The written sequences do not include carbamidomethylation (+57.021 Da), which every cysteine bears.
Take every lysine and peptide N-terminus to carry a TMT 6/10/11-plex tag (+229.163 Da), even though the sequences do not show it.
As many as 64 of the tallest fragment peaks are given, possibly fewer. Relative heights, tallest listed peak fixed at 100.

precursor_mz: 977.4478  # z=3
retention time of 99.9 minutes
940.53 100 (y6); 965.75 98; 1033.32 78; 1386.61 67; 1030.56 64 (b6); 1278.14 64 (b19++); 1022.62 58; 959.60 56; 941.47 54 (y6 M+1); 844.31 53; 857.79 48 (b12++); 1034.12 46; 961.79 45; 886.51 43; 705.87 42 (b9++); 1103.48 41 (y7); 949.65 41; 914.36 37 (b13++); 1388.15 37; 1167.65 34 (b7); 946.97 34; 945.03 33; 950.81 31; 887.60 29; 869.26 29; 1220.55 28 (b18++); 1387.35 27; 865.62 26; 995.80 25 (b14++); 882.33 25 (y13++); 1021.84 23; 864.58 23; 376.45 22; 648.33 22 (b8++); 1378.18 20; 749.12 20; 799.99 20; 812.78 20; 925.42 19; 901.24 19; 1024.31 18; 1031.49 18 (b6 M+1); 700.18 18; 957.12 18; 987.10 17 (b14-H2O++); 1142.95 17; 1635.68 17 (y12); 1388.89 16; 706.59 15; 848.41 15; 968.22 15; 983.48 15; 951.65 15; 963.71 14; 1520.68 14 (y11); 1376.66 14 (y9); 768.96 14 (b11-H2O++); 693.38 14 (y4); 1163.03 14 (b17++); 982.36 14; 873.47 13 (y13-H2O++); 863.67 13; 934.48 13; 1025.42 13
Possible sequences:
1) VNCIQWHQDSGCLYSCSDDK - very high
Formula: C117[13C]8H190N32[15N]2O41S3
Mass error: +0.6 ppm
Share of listed intensity explained: 37%
Backbone bonds with an ion: 12 of 19
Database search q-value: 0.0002
Protein: WD repeat-containing protein 43 (WDR43, Q15061)
Taxon: Homo sapiens
Neutral mass: 2929.322 Da
Order not fixed by the main ion series: V1-W6, S10-G11, S15-C16

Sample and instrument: Sample source (organism): Homo sapiens. The protease used was trypsin. Fragmentation was carried out by CID, with Orbitrap Fusion Lumos as the instrument. Fragment tolerance: 0.5 m/z.